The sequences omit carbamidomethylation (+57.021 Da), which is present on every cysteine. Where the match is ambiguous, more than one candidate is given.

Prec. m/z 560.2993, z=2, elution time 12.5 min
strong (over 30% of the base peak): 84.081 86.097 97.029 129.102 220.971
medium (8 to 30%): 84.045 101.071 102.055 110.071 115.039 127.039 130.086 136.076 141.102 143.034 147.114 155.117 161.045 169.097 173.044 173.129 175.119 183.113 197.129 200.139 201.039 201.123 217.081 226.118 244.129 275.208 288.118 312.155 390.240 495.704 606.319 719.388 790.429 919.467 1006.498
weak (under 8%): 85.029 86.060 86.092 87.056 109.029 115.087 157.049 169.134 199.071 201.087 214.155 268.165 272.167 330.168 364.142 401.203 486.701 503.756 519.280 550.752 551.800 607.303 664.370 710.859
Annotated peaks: y1 at 147.11, y2 at 275.21, y3 at 390.24, y4 at 519.28, y5 at 606.32, y6 at 719.39, y7 at 790.43, y8 at 919.47, y9 at 1006.50, y9²⁺ at 503.76, b2 at 201.12, b3 at 330.17, b4 at 401.20, y1-H2O at 129.10, y1-NH3 at 130.09, b2-H2O at 183.11, b3-H2O at 312.16, a2 at 173.13, internal SEA at 288.12, immonium E-H2O at 84.05, immonium K-NH3 at 84.08, immonium L/I at 86.10, immonium E at 102.06
Sequences that fit:
1. LSEALSEDKK | high
Mods: none
Precursor mass error: +1.9 ppm
Bond coverage: 9 of 9
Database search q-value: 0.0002
Source protein: phosphoinositide 5-phosphatase (PF3D7_0705500, Q8IC15)
Precursor neutral mass: 1118.584 Da
Order not fixed by the main ion series: none

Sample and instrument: Material from Plasmodium falciparum 3D7 was analysed. The sample: treatment: Myc-Trap immunoprecipitation; extract: anti-Myc immunoprecipitate eluate. Digestion of the proteins employed trypsin. Instrument used: Q Exactive HF. Fragmentation used: HCD.